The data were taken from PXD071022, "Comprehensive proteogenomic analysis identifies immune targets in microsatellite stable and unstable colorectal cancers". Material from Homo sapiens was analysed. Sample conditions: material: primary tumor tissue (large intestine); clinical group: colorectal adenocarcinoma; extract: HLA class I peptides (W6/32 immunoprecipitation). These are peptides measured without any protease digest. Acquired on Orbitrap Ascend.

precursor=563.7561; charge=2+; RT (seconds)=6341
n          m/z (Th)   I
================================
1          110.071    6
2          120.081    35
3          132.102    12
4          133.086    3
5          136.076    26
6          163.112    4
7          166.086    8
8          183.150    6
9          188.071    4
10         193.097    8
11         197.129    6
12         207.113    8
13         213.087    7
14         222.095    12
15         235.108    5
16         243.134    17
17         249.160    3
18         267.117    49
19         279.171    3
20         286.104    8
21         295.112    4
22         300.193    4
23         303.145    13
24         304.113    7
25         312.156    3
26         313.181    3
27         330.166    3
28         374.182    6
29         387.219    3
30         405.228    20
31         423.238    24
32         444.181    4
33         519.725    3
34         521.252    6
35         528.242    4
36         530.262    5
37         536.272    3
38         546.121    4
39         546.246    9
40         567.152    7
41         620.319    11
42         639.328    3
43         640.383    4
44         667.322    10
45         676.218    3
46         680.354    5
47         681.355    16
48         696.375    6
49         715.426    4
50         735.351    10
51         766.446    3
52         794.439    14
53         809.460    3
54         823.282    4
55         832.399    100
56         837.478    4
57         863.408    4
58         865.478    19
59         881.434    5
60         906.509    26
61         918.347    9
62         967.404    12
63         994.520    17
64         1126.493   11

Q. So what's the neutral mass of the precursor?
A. 1125.498 Da, where the mass equals 2 times (m/z − 1.00728).

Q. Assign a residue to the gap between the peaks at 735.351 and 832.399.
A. With a residue mass of 97.053, proline (P) matches the gap of 97.048.

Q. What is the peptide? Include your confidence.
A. MYPDVFAHF (prob. 99%)

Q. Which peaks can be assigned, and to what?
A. 110.071 (imm. H), 120.081 (imm. F), 136.076 (imm. Y), 166.086 (y1), 213.087 (PD internal), 267.117 (a2), 295.112 (b2), 303.145 (y2), 312.156 (PDV internal), 374.182 (y3), 521.252 (y4), 530.262 (PDVFA internal), 620.319 (y5), 667.322 (PDVFAH internal), 735.351 (y6), 832.399 (y7)

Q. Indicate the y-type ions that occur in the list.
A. y1, y2, y3, y4, y5, y6 and y7.

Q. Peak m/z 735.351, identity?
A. m/z 735.351: y6, the last 6 residues (DVFAHF), charge 1+.

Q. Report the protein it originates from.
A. Pyruvate carboxylase, mitochondrial (PC, P11498), residues 1012 to 1020.

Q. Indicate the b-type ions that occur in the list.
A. b2.